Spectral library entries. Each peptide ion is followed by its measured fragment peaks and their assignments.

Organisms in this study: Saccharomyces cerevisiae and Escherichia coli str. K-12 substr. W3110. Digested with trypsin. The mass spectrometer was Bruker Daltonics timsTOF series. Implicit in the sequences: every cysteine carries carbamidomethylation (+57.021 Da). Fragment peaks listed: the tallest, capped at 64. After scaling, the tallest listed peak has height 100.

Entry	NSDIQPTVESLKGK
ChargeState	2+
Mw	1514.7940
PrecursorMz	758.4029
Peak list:
* 233.122;2
* 300.081;2 "b3-NH3"
* 316.153;3
* 317.109;11 "b3"
* 385.169;2
* 402.196;3 "a4"
* 403.203;4
* 430.192;14 "b4"
* 430.209;2
* 436.189;3
* 447.217;6
* 514.249;3 "internal PTVES"
* 530.263;3
* 532.340;4 "y5"
* 540.243;5 "b5-H2O"
* 544.313;3
* 558.249;15 "b5"
* 576.206;2
* 600.302;2
* 609.323;3
* 639.302;3
* 644.757;2
* 657.869;6 "y12 2+"
* 661.381;9 "y6"
* 666.844;2
* 668.717;2
* 700.332;2
* 701.381;3 "y13 2+"
* 706.366;2
* 720.877;3
* 721.347;3
* 722.030;2
* 728.862;2
* 735.792;2
* 741.373;2
* 742.414;2
* 743.707;2
* 749.364;3
* 749.388;6 "precursor-H2O 2+"
* 750.349;4
* 755.427;3
* 756.366;2
* 821.362;2
* 855.436;2
* 869.394;3
* 882.360;2
* 883.081;3
* 939.999;4
* 958.554;73 "y9"
* 959.604;3
* 983.438;3
* 1068.588;18
* 1068.599;8 "y10-H2O"
* 1086.609;17 "y10"
* 1199.694;4 "y11"
* 1314.728;2 "y12"
* 1317.724;2
* 1414.621;5
* 1498.773;15
* 1514.716;14
* 1515.798;100 "precursor"
* 1517.646;10
* 1517.748;17
* 1521.131;2
$$$$
Posterior probability: 0.99

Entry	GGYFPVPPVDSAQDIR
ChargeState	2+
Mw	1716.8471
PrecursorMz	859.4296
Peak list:
* 278.112;4 "b3"
* 278.116;7
* 288.201;2 "y2"
* 344.198;1 "internal FPV"
* 397.187;9 "a4"
* 425.182;5 "b4"
* 446.238;2
* 451.233;2
* 474.233;1
* 479.230;4
* 494.237;2 "a5"
* 500.755;1 "y9 2+"
* 522.234;6 "b5"
* 593.307;9 "a6"
* 621.305;19 "b6"
* 689.355;2 "y6"
* 689.376;1
* 718.350;1 "b7"
* 810.365;3
* 903.458;1 "y8"
* 1000.504;4 "y9"
* 1097.556;100 "y10"
* 1196.631;3 "y11"
* 1293.675;30 "y12"
* 1440.746;8 "y13"
* 1699.830;3
* 1717.849;22 "precursor"
$$$$
Posterior probability: 0.99

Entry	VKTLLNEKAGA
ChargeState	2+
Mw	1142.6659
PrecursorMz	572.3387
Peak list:
* 328.224;14 "internal TLL"
* 329.216;18 "b3"
* 346.205;13 "y4"
* 353.218;9
* 355.161;8
* 357.177;11 "internal LNE"
* 424.291;10 "b4-H2O"
* 425.213;10
* 427.279;8
* 441.257;23
* 443.224;30 "internal NEKA"
* 457.237;8 "y5-H2O"
* 466.302;8
* 468.245;12
* 473.256;10
* 475.251;20 "y5"
* 481.258;11
* 514.294;12 "y10-NH3 2+"
* 522.805;55 "y10 2+"
* 528.253;11
* 553.330;11
* 555.382;11 "b5"
* 556.309;11
* 563.335;9 "precursor-H2O 2+"
* 563.834;16 "precursor-NH3 2+"
* 574.288;100
* 589.291;19 "y6"
* 589.303;27
* 598.351;7
* 613.329;11
* 656.352;10
* 669.395;25
* 699.386;8
* 702.377;59 "y7"
* 712.339;12
* 716.426;14
* 726.418;11
* 734.415;11
* 744.401;8
* 752.428;25
* 758.369;19
* 770.435;50
* 772.441;11
* 797.456;12 "y8-H2O"
* 815.464;36 "y8"
* 816.451;8
* 827.462;16
* 845.417;14
* 862.434;8
* 882.463;10
* 885.472;10
* 898.494;42 "y9-H2O"
* 916.508;93 "y9"
* 918.439;37
* 926.558;9 "b8"
* 938.515;12
* 941.526;7
* 960.496;14
* 969.533;20
* 999.485;10
* 1107.563;13
* 1128.552;11
* 1143.542;26
* 1143.654;47
$$$$
Posterior probability: 0.99

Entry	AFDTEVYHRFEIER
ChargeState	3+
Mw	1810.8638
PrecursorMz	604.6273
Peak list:
* 272.167;2
* 364.154;3
* 399.173;2
* 403.695;2
* 420.239;2
* 425.231;3 "y6 2+"
* 433.218;3 "internal RFE"
* 445.200;3
* 460.244;3
* 481.257;3
* 486.253;2
* 493.765;2 "y7 2+"
* 502.328;2
* 520.234;3
* 526.595;2
* 531.920;5
* 531.935;4
* 542.371;7
* 544.292;3
* 546.288;3 "y4"
* 580.959;2
* 629.418;2
* 653.249;2
* 660.327;2
* 667.372;2
* 685.294;2
* 689.344;10 "y10 2+"
* 693.362;2 "y5"
* 708.892;2
* 713.406;2
* 717.856;7
* 731.355;7 "y11-NH3 2+"
* 745.439;2
* 749.359;2
* 749.731;2
* 756.372;2
* 759.272;2
* 763.294;3
* 766.862;2
* 777.276;2
* 779.881;3
* 790.517;4
* 796.933;2
* 797.912;3
* 799.390;3
* 802.400;2
* 802.870;2
* 831.418;5
* 845.877;2
* 890.821;2
* 969.477;4 "y7-NH3"
* 1103.387;2
* 1149.581;16 "y8"
* 1177.516;5
* 1248.649;20 "y9"
* 1377.696;11 "y10"
* 1420.649;2
* 1478.735;44 "y11"
* 1480.732;7
* 1496.797;3
* 1575.739;26 "y12-H2O"
* 1593.760;100 "y12"
* 1723.804;10 "y13-NH3"
* 1740.830;21 "y13"
$$$$
Posterior probability: 0.99